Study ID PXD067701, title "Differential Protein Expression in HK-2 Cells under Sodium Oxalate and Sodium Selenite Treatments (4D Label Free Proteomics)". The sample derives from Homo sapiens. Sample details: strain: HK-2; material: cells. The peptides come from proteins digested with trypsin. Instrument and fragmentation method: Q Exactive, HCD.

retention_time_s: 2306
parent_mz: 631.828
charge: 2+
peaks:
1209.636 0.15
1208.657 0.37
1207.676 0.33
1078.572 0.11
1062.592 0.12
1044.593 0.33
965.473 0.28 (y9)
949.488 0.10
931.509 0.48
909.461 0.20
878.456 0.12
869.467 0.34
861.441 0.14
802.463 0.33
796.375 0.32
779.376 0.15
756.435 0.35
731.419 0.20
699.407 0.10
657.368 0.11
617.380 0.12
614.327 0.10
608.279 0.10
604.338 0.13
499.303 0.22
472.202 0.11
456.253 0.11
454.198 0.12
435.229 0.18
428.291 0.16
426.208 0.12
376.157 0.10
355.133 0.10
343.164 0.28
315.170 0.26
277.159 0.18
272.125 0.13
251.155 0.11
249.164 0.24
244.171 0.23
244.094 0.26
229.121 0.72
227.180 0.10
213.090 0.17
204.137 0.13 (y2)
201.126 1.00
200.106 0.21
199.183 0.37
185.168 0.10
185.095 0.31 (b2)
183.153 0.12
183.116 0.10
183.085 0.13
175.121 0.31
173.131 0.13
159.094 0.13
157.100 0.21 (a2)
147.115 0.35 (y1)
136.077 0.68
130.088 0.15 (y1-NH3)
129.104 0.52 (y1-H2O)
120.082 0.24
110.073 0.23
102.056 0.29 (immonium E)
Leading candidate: SPLSETEMALGK, probability 35%